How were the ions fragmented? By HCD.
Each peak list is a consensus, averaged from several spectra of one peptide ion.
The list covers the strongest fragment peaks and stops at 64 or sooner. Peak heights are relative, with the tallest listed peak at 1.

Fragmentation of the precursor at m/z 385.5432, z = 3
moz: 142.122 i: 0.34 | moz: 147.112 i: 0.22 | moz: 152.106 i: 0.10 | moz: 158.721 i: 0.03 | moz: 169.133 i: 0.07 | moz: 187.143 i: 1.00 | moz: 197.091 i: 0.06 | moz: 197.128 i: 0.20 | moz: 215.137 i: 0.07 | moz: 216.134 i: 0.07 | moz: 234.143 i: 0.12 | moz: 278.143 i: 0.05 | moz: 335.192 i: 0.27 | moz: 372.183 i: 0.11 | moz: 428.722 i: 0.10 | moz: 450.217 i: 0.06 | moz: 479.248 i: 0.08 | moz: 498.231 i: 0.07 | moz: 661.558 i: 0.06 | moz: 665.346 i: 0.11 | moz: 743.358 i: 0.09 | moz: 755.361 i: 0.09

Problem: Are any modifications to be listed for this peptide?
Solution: Yes, list a hexose on K5.

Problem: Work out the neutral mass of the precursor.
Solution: In daltons, 1153.608, from (m/z − 1.00728) × 3.

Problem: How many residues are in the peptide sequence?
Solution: It contains 9 residues.

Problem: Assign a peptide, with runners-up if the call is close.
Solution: LTISK[Hex]DTSK
Posterior probability: 99%

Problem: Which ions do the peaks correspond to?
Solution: a_2 (187.14), y_3 (335.19), y_1 (147.11), b_2-H2O (197.13), y_2 (234.14), y_2-H2O (216.13), b_2 (215.14), y_4 (450.22)

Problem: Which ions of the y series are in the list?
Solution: y1, y2, y3 and y4.

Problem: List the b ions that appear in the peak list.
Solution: b2.

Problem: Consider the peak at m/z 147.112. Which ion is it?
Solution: Identity of m/z 147.112: y_1 - the last residue (K), charge 1+.

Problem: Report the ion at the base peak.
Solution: The peak at m/z 187.143 is a_2: the first 2 residues (LT), charge 1+, minus CO.